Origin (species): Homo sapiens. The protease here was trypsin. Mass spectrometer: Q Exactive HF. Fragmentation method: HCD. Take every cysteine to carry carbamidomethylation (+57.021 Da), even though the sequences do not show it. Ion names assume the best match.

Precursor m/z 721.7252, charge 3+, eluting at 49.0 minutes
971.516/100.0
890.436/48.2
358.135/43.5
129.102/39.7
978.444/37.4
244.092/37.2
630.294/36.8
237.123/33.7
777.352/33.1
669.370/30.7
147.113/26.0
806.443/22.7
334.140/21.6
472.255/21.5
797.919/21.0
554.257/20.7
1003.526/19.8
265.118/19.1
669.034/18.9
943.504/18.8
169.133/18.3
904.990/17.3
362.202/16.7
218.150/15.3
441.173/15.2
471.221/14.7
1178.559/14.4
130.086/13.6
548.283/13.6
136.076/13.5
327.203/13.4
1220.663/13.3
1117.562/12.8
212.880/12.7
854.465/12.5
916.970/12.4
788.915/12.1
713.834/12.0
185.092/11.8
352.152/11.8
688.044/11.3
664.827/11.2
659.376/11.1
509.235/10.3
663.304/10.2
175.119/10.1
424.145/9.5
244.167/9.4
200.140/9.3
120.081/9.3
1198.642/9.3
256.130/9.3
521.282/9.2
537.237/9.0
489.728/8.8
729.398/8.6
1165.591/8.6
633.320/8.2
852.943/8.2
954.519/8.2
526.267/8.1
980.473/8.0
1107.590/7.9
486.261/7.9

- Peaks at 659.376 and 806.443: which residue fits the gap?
  They sit 147.067 apart, and that matches phenylalanine (F) (residue mass 147.068).

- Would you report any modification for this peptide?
  No, none to report.

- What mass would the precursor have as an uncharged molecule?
  Take the m/z, subtract 1.00728, multiply what remains by 3, and you get 2162.154 Da.

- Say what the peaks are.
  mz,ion
147.113,y1 +K
218.150,y2 +A
659.376,y6
806.443,y7 +F
943.504,y8 +H
472.255,y8++
729.398,y13++
797.919,y14++ +H
854.465,y15++ +L
904.990,y16++ +T
954.519,y17++ +V
669.034,y18+++ +P
688.044,y19+++ +G
256.130,b3 +TGP
1107.590,b11
1220.663,b12 +I
852.943,b16++
916.970,b17++ +Q
129.102,y1-H2O
130.086,y1-NH3
200.140,y2-H2O
788.915,y14-H2O++
120.081,F immonium
669.370,y18+++ M+1

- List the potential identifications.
  TGPVTLHTQTAIHFAEQIAK 0.99
Likely also present: DPNNLLNDWSQK (2+, m/z 722.35): y3 362.202, b4 441.173, y4 548.283, b5 554.257, y6 777.352, y7 890.436, y8 1003.526, y9 1117.562